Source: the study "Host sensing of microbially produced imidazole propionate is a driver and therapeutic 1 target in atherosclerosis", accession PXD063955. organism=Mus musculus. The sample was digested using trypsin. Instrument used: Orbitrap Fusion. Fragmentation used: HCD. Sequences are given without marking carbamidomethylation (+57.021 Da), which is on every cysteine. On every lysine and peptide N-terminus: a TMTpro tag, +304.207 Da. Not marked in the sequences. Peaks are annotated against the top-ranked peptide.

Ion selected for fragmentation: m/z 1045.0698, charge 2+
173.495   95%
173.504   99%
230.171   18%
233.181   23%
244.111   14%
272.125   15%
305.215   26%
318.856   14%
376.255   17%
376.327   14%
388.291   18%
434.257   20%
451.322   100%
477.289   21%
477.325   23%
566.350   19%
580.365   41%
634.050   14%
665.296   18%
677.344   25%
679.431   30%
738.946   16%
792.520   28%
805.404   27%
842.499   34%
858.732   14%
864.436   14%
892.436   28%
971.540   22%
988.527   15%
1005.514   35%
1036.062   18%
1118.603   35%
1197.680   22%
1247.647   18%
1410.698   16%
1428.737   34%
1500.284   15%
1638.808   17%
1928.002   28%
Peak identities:
| m/z | ion |
|---|---|
| 451.322 | y1 +K |
| 566.350 | y2 +D |
| 679.431 | y3 +L |
| 842.499 | y4 +Y |
| 971.540 | y5 +E |
| 434.257 | b1 +E |
| 677.344 | b3 +NE |
| 805.404 | b4 +Q |
| 892.436 | b5 +S |
| 1005.514 | b6 +L |
| 1118.603 | b7 +L |
| 1247.647 | b8 +E |
| 1410.698 | b9 +Y |
| 1638.808 | b11 +LD |
| 864.436 | a5 |
| 1036.062 | parent-H2O++ |
| 305.215 | whole tag |
Putative peptide: ENEQSLLEYLDK [99%]
PTMs: only the fixed ones | Chemical formula: C80[13C]14H151N17[15N]4O31 | Theoretical neutral mass: 2088.1236 Da | Bonds covered: 10 of 11 | Protein: DNA mismatch repair protein Msh6 (Msh6, P54276) | Position in protein: 943-954 | Protein's organism: Mus musculus | Observed mass: 2088.125 Da